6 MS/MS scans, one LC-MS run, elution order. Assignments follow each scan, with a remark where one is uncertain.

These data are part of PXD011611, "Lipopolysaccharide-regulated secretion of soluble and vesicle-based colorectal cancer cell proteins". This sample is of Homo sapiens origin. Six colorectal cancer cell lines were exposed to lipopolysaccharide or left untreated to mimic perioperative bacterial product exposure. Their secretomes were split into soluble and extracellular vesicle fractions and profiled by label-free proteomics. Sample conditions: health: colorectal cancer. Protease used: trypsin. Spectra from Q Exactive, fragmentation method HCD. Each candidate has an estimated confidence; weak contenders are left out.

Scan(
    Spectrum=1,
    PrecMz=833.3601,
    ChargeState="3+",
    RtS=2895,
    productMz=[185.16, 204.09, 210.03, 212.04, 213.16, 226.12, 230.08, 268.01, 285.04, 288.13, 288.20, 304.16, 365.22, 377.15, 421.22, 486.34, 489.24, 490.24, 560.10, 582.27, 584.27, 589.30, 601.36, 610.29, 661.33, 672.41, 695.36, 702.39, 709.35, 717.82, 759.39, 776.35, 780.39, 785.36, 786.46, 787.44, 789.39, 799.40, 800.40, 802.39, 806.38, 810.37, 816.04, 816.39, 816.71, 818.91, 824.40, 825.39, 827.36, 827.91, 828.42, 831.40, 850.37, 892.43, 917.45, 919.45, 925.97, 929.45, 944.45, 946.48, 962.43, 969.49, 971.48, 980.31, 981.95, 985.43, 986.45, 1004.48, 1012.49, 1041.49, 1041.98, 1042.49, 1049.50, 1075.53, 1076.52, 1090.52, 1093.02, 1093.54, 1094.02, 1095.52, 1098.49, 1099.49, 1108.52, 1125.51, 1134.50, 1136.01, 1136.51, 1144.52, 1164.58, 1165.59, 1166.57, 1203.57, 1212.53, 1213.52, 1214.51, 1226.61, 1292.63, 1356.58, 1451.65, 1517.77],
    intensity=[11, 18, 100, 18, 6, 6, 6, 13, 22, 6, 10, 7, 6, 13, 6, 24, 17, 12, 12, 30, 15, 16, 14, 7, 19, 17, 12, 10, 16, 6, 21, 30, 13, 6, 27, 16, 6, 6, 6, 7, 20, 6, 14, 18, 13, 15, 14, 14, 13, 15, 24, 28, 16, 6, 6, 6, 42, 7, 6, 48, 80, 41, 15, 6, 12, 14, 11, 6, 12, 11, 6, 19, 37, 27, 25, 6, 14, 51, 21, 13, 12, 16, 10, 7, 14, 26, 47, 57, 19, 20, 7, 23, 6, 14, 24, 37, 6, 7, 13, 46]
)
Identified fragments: none
Peptide: unknown

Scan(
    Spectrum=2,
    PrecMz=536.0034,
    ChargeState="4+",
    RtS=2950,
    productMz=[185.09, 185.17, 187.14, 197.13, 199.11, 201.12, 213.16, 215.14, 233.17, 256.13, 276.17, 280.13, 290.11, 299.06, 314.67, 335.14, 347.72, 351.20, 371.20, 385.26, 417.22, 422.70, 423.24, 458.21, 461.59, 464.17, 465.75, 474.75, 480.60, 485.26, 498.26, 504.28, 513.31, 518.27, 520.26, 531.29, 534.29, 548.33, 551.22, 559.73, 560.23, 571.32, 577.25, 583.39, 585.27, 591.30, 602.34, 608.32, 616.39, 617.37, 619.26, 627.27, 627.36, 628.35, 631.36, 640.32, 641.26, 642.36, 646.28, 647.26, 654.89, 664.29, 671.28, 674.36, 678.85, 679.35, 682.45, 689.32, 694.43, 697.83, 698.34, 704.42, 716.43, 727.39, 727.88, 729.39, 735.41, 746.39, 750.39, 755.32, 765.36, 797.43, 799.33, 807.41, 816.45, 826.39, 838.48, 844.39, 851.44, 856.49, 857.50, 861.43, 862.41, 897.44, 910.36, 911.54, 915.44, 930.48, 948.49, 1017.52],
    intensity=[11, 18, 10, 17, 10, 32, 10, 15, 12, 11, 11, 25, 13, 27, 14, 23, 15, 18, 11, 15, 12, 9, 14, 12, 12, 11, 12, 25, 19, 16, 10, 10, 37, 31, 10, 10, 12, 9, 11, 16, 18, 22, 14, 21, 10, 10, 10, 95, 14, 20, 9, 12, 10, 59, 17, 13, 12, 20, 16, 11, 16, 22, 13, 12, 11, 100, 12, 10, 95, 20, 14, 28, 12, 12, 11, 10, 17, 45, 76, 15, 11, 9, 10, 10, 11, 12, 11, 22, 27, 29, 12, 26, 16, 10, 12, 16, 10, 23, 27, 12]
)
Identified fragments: none
Peptide: unidentified

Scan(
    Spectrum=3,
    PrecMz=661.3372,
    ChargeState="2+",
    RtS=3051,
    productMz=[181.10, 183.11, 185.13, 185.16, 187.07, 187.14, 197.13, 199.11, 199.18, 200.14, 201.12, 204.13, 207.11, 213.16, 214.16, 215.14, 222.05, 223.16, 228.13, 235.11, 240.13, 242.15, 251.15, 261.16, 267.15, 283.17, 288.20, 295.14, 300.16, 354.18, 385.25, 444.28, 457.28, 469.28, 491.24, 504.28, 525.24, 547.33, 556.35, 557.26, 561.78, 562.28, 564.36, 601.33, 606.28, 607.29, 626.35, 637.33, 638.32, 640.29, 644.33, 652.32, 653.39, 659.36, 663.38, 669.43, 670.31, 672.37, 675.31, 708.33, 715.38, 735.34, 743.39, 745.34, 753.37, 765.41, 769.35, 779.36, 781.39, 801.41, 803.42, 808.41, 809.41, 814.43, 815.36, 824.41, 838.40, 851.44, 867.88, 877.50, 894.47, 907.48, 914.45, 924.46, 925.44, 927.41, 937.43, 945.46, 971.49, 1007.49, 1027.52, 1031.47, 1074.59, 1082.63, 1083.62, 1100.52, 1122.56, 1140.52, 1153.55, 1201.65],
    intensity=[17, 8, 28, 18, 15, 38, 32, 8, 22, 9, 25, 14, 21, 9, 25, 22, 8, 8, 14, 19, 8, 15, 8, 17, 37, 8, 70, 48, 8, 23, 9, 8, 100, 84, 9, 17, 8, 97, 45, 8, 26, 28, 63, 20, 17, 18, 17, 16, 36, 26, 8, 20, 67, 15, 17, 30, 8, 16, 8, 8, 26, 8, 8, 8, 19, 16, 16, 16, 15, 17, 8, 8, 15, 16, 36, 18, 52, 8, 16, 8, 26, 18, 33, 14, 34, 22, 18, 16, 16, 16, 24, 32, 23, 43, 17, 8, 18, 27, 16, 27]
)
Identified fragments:
- y(4), 469.28
- y(7), 815.36
- y(8), 914.45
- y(9), 1027.52
- b(2), 295.14
- a(2), 267.15
- p-H2O++, 652.32
Peptide: FFIVAC[Carbamidomethyl]DPPQK
Conf.: low, 55%
Other candidates: none in contention

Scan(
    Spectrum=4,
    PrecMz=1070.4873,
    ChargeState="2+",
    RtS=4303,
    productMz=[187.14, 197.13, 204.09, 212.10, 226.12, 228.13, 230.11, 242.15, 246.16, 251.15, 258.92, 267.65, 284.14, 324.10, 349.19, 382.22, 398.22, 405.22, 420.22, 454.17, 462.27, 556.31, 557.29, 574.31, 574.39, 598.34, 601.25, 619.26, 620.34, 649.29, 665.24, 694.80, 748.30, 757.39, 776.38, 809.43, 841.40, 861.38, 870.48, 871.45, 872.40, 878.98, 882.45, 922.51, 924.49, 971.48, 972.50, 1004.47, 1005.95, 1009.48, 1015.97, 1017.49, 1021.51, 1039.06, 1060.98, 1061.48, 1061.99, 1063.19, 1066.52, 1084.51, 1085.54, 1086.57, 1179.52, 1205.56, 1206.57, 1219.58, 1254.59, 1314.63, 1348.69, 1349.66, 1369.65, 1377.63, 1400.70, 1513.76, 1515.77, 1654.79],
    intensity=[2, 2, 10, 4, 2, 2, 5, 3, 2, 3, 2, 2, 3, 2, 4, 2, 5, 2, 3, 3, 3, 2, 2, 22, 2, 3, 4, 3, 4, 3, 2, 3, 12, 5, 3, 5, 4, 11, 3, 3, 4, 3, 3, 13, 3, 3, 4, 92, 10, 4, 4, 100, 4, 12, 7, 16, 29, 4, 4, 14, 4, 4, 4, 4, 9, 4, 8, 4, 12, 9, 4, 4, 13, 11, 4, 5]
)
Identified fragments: none
Peptide: none found

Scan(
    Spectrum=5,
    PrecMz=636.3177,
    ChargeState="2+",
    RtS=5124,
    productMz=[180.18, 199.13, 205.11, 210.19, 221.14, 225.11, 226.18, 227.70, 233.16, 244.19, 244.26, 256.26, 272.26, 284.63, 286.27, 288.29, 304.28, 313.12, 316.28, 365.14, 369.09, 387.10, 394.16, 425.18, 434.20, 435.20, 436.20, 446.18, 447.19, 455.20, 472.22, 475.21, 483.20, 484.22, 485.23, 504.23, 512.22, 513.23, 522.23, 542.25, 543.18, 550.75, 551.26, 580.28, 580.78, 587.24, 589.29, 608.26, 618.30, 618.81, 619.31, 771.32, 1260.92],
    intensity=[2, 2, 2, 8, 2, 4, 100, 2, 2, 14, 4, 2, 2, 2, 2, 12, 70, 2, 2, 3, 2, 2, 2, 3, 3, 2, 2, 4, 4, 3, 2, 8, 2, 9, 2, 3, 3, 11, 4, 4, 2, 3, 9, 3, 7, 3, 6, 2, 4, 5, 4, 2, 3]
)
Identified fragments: none
Peptide: no reliable match

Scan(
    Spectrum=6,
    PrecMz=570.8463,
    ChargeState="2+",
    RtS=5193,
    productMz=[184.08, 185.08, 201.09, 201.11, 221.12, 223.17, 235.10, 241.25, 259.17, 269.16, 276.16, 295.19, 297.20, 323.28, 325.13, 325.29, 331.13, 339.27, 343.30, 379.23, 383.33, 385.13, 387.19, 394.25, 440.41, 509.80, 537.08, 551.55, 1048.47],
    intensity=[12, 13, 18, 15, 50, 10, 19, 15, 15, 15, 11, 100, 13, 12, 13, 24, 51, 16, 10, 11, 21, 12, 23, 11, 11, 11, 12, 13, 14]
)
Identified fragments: none
Peptide: none found